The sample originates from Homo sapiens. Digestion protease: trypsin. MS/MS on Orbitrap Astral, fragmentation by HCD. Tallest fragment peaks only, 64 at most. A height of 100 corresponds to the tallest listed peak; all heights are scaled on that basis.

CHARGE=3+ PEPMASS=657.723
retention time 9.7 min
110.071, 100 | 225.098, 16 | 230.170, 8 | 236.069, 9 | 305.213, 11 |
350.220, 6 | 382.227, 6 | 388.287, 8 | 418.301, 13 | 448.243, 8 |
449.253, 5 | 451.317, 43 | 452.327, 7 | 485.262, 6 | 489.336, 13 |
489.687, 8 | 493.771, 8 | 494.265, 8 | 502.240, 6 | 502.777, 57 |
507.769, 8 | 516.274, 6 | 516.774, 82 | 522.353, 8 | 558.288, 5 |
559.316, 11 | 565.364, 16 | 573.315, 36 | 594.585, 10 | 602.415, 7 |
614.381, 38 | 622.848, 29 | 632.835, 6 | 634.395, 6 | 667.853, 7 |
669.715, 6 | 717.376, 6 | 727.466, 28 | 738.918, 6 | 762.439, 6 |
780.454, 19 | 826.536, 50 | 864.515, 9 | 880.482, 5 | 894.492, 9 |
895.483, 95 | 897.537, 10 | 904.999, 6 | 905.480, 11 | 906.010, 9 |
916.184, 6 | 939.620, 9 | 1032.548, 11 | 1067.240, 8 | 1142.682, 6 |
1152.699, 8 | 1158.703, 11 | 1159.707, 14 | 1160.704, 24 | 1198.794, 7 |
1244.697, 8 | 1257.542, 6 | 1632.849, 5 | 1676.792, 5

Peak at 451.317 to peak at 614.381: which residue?
Difference 163.064, in line with tyrosine (Y) (residue mass 163.063).

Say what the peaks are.
451.317	y1
614.381	y2
727.466	y3
826.536	y4
939.620	y5
418.301	b1
565.364	b2
780.454	b4
895.483	b5
1032.548	b6
516.774	b6²⁺
573.315	b7²⁺
1244.697	b8
622.848	b8²⁺
634.395	b3-H2O
762.439	b4-H2O
507.769	b6-H2O²⁺
350.220	internal-HLV
110.071	immonium H
305.213	tag ion

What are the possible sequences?
[TMTpro]-LFSQDHLVIYK[TMTpro] (prob. 99%)

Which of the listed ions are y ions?
y1, y2, y3, y4 and y5.

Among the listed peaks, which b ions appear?
b1, b2, b4, b5, b6, b7 and b8.

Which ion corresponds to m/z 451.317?
m/z: 451.317 | Ion: y1 | Description: the last residue (K), charge 1+